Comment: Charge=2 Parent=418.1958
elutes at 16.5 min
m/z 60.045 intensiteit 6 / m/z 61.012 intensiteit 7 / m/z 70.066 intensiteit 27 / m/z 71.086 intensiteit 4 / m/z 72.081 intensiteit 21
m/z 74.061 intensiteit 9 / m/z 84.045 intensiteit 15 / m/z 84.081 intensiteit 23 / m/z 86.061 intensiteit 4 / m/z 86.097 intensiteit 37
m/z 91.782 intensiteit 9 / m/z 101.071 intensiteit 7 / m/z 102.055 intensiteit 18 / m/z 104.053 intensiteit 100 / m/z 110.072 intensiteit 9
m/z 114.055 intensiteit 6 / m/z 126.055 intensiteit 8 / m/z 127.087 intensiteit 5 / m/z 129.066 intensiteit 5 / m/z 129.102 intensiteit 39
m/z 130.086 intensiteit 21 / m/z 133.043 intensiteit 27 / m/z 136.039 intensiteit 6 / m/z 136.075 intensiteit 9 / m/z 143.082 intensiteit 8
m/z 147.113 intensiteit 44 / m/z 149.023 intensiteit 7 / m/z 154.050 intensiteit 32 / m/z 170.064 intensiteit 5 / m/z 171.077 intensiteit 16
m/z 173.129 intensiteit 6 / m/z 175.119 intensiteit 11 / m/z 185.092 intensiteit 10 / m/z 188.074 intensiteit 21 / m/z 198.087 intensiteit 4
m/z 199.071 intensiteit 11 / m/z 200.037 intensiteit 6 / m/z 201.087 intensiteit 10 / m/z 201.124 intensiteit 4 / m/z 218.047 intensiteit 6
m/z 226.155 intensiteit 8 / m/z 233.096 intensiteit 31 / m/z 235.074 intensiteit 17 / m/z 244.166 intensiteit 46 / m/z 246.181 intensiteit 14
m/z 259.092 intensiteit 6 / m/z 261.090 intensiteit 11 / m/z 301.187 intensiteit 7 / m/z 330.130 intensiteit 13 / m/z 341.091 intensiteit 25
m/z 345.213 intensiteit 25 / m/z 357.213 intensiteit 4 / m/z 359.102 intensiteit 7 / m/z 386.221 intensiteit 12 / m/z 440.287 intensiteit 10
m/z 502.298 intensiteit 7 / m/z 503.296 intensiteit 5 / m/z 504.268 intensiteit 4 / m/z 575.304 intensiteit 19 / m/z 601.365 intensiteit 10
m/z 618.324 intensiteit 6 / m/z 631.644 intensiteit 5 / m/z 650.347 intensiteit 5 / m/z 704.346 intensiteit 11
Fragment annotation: Imm-V = 72.081; Imm-E-H2O = 84.045; Imm-K-NH3 = 84.081; Imm-E = 102.055; Imm-M = 104.053; y1-H2O = 129.102; y1-NH3 = 130.086; y1 = 147.113; a2 = 233.096; y2 = 246.181; b2 = 261.090; internal EAE = 330.130; y3-H2O = 357.213; y4 = 504.268; y5 = 575.304; y6 = 704.346
Suggested sequence: MEAEEVK [0.99]
Elemental formula: C34H58N8O14S; Calculated mass: 834.3793 Da; Explained intensity: 42%; Cleavages seen: 5 of 6; Order not shown by the fragments: none

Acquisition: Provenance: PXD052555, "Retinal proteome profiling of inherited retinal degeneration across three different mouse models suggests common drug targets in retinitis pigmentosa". Sample from Mus musculus. The sample: material: retina; genotype: wild type; health: healthy; time: postnatal day 38; setting: dark rearing to postnatal day 28, then cyclic light rearing for 9 days; sex: female. Protease: trypsin. Peptides were fragmented with HCD and the spectra were recorded on Q Exactive.